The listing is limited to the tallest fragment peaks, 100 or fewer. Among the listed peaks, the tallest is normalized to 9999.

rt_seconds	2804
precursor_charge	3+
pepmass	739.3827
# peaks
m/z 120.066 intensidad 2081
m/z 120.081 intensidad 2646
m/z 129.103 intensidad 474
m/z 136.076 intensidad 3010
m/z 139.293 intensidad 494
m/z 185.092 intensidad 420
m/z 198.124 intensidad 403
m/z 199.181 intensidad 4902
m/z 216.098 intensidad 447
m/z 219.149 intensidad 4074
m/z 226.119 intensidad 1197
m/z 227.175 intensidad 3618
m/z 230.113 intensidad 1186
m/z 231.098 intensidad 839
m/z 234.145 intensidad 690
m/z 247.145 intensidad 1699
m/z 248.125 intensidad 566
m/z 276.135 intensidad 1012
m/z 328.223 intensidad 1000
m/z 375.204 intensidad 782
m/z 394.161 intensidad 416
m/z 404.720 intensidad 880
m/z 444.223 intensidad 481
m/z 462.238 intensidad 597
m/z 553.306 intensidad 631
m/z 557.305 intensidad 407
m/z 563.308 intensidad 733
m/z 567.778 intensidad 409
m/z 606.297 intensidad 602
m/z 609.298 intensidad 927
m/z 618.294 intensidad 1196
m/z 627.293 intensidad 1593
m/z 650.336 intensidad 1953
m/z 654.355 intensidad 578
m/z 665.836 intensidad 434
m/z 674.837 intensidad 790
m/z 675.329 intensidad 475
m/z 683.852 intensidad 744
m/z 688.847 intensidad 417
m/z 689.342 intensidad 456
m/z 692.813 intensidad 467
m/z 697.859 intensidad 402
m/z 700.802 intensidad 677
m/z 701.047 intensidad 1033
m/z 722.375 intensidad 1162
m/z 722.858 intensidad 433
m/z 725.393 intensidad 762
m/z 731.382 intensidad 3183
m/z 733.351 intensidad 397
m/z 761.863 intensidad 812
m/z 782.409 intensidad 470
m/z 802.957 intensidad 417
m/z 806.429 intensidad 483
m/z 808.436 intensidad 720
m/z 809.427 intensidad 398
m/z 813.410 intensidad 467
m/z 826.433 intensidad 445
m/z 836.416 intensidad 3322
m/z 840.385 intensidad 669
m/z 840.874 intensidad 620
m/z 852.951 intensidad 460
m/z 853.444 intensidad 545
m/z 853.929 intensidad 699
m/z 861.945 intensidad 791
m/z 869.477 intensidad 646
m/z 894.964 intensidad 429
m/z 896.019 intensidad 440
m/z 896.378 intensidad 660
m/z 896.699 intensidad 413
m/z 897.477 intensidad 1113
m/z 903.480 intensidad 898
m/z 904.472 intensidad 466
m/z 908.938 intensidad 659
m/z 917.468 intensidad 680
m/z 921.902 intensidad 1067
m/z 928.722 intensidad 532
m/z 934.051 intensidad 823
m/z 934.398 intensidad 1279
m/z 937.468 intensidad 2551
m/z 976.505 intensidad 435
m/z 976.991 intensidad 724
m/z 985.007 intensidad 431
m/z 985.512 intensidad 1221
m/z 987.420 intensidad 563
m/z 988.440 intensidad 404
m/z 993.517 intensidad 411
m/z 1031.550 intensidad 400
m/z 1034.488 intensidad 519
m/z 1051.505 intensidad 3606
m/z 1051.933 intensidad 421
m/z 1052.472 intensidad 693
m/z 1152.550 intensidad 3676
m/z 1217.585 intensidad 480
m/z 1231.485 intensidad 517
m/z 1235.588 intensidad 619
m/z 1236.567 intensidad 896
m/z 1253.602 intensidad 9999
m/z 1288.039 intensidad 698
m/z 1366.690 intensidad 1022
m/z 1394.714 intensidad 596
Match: VFQSLPHENKPLTLSNYQT
How sure: fairly high
Formula: C100H154N26O31
Share of listed intensity explained: 25%
Bond coverage: 8 of 18
Termini: one end was not made by the enzyme
Residues whose order the peaks leave open: V1-F2, L5-H7, E8-L14, S15-N16
Fragment annotation: y1 = 120.066, F immonium = 120.081, Y immonium = 136.076, a2 = 219.149, y2-H2O = 230.113, y2-NH3 = 231.098, b2 = 247.145, y2 = 248.125, int. LTL = 328.223, b3 = 375.204, y3-NH3 = 394.161, b4-H2O = 444.223, b4 = 462.238, b5-H2O = 557.305, int. PHENK = 606.297, b6-H2O = 654.355, b14²⁺ = 802.957, b7 = 809.427, b16-NH3²⁺ = 894.964, b16²⁺ = 903.480, b17-NH3²⁺ = 976.505, y17-NH3²⁺ = 976.991, b17²⁺ = 985.007, y17²⁺ = 985.512, b9-H2O = 1034.488

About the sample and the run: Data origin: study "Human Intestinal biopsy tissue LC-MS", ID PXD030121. Sample organism: Homo sapiens. Sample details: material: colon biopsy tissue; clinical group: severe ulcerative colitis; treatment: none (no infliximab history). Proteolysis was carried out with trypsin. Instrument: Orbitrap Exploris 480; fragmentation: HCD.